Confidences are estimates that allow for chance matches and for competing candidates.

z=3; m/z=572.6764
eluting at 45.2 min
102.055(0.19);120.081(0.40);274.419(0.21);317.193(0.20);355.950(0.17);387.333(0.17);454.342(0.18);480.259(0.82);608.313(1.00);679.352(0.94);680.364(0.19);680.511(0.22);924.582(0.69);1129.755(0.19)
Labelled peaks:
- y3 +AAR, 317.193
- y4 +Y, 480.259
- y5 +Q, 608.313
- y6 +A, 679.352
- b4, 454.342
- b6 +LL, 680.511
- b8 +DE, 924.582
- imm(E), 102.055
Best candidate: KVLILLDELAQYAAR
Posterior probability: 99%
PTMs: none
Chemical formula: C79H134N20O22
Precursor error: +5.4 ppm
Explained intensity: 76%
Neutral mass: 1715.007 Da

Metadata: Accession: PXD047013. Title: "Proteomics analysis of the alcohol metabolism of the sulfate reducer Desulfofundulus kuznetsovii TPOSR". The sample derives from Desulfofundulus sp. TPOSR. Sample conditions: strain: TPOSR (DSM 110707); genome: GCF_011393055.1; material: cells; treatment: lactate (20 mM) as electron donor; time: mid-exponential phase. Enzymatic digestion was performed using trypsin. Instrument: Orbitrap Exploris 480; fragmentation: HCD.